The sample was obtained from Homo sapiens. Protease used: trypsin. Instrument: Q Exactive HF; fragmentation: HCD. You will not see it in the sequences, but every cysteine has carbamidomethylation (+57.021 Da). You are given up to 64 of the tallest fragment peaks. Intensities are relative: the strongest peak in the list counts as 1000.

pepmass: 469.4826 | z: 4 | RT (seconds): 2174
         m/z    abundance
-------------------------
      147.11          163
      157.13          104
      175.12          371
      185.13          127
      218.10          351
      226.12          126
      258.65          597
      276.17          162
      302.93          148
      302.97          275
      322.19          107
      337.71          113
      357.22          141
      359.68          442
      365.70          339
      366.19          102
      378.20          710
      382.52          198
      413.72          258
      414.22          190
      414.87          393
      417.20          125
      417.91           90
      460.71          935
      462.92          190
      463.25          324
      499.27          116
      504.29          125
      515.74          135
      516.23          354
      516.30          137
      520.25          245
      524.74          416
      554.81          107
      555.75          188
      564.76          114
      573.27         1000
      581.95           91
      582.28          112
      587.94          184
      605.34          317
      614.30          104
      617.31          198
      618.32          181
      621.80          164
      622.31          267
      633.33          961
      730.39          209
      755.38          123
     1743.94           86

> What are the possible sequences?
LSRFEPPQSDSDGQRR, probability 0.99

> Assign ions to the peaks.
y10(2+) at 573.27, b5 at 633.33, y8(2+) at 460.71, y4(2+) at 258.65, y6(2+) at 359.68, y9(2+) at 524.74, y11(3+) at 414.87, y1 at 175.12, y9-NH3(2+) at 516.23, b6(2+) at 365.70, a5 at 605.34, internal SRFE at 520.25, b6 at 730.39, y10(3+) at 382.52, b7(2+) at 414.22, y15(3+) at 587.94, y11(2+) at 621.80, b3 at 357.22, y4 at 516.30, y9-H2O(2+) at 515.74, internal PQ at 226.12, y7(2+) at 417.20, b4 at 504.29, y4-NH3 at 499.27, y10-NH3(2+) at 564.76, y5-NH3 at 614.30

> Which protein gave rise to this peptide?
U2 snRNP-associated SURP motif-containing protein (U2SURP, O15042), residues 228 to 243.

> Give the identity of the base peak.
The signal at m/z 573.27 corresponds to y10(2+), namely the last 10 residues (PQSDSDGQRR), charge 2+.